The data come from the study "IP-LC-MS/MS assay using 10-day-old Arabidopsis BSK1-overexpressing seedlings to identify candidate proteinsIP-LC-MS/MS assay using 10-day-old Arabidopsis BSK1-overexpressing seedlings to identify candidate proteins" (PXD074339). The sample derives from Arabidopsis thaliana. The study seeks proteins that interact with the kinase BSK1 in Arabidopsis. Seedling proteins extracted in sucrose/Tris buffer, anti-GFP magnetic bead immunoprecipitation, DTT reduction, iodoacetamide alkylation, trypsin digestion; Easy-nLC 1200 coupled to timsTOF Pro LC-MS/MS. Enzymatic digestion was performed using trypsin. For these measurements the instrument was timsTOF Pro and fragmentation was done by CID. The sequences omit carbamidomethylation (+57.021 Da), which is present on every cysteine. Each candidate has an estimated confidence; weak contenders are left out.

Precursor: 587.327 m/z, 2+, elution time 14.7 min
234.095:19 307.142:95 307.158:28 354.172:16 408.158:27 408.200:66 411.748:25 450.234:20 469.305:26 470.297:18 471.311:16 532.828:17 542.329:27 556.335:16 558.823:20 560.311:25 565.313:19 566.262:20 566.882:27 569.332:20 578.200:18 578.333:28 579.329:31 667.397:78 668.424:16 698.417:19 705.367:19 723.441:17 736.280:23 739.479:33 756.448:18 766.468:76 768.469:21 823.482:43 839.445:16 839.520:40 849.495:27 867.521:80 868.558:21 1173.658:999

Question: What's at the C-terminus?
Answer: Lysine, symbol K.

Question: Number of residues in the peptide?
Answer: Peptide length = 11 residues.

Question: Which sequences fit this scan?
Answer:
  GGVVRPTVTCK | 99%

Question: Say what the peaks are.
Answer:
y2	307.142
y3	408.200
y10^2	558.823
p-H2O^2	578.333
b7	667.397
y6	705.367
b8	766.468
a9	839.520
b9-H2O	849.495
b9	867.521
p	1173.658

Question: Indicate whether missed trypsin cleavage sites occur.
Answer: Count: 0.